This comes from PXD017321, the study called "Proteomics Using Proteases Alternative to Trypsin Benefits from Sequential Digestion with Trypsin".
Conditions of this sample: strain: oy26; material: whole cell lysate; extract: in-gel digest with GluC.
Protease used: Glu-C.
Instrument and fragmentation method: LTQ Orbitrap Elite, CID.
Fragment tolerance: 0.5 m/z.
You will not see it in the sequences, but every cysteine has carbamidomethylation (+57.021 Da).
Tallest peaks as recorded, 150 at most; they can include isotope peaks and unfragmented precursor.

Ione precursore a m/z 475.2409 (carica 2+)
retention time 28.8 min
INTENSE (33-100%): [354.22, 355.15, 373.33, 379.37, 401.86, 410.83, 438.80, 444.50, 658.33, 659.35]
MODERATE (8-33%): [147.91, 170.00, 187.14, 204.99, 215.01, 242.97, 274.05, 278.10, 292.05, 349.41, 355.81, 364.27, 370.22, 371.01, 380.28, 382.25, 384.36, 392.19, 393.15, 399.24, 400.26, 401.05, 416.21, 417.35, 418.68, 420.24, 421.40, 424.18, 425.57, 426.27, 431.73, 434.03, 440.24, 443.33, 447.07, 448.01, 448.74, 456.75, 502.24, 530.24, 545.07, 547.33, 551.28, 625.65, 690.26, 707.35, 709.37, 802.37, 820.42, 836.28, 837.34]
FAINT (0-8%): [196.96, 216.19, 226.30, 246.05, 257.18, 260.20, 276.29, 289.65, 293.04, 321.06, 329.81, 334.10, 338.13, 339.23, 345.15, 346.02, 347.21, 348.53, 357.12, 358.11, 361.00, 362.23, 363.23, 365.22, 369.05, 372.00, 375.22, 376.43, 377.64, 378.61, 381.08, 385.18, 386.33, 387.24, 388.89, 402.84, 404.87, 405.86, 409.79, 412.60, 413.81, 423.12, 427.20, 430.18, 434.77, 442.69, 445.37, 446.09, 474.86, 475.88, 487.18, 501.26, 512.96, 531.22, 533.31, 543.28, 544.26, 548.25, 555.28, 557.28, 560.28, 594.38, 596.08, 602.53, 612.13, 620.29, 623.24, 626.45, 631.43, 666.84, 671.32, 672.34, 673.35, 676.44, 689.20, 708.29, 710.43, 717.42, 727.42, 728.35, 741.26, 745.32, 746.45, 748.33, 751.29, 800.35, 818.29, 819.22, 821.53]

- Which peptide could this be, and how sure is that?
  IERMKSGE (99%)

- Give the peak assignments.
  y1 (147.91) | y2 (204.99) | a2 (215.01) | b2 (242.97) | y3-H2O (274.05) | y3 (292.05) | y6++ (354.22) | b6++ (373.33) | b3-NH3 (382.25) | b3 (399.24) | b7++ (401.86) | y7++ (418.68) | y4 (420.24) | b4 (530.24) | b4 iso1 (531.22) | y5 (551.28) | b5 (658.33) | b5 iso1 (659.35) | y6 (707.35) | y6 iso1 (708.29) | b6 (745.32) | b7 (802.37) | y7 (836.28) | y7 iso1 (837.34)

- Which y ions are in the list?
  y1, y2, y3, y4, y5, y6 and y7.

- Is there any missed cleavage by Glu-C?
  Count: 1. Location: after E2.

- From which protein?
  L-2-aminoadipate reductase (lys1, P40976), residues 952 to 959.

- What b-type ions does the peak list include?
  b2, b3, b4, b5, b6 and b7.